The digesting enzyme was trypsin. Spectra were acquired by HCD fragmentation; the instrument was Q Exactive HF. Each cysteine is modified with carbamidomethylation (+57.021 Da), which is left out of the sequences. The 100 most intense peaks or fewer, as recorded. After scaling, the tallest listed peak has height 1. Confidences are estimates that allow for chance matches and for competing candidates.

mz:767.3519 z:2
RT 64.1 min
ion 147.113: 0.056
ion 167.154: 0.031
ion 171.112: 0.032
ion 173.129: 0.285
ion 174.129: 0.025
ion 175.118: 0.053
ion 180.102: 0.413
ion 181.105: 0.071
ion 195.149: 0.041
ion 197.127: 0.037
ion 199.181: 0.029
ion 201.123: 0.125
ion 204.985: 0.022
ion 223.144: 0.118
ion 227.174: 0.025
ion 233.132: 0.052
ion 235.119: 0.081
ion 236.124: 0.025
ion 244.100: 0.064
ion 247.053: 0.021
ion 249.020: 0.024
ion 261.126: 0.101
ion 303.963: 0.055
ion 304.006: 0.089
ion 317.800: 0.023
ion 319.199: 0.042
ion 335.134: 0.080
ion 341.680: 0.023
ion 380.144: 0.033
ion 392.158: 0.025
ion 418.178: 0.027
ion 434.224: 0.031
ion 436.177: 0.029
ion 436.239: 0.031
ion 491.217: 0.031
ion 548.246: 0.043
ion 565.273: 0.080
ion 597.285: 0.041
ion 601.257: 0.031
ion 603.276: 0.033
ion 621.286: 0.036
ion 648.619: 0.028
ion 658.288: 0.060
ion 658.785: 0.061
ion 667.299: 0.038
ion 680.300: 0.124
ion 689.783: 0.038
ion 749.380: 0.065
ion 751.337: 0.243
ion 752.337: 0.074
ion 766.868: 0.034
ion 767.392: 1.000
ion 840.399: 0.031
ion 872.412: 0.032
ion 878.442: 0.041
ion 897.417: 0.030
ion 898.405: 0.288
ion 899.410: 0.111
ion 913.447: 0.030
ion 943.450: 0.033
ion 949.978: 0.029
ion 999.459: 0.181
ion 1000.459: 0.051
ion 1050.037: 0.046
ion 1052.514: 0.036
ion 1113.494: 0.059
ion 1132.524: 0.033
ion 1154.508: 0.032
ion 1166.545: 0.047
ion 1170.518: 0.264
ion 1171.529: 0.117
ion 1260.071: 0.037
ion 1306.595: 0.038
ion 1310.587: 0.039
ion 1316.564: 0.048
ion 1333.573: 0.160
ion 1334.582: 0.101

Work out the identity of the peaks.
y1 +R (175.118) | y4 +ENF (565.273) | y5 +D (680.300) | y6 +A (751.337) | y7 +F (898.405) | y8 +T (999.459) | y9 +N (1113.494) | y10 +G (1170.518) | y11 +Y (1333.573) | y11++ (667.299) | b2 +SI (201.123) | y4-NH3 (548.246) | y11-NH3 (1316.564) | y11-H2O++ (658.288) | y11-NH3++ (658.785) | a2 (173.129) | internal-YGN (335.134) | y6 13C (752.337) | y7 13C (899.410) | y8 13C (1000.459) | y10 13C (1171.529) | y11 13C (1334.582)

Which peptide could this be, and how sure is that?
SIYGNTFADENFR
Chance of being right: 99%

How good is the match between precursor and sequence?
Compared with the calculated m/z (767.3521), the error amounts to -0.2 ppm.

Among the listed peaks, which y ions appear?
y1, y4, y5, y6, y7, y8, y9, y10 and y11.

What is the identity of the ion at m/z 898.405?
The ion y7 gives the peak at m/z 898.405; it corresponds to the last 7 residues (FADENFR), charge 1+.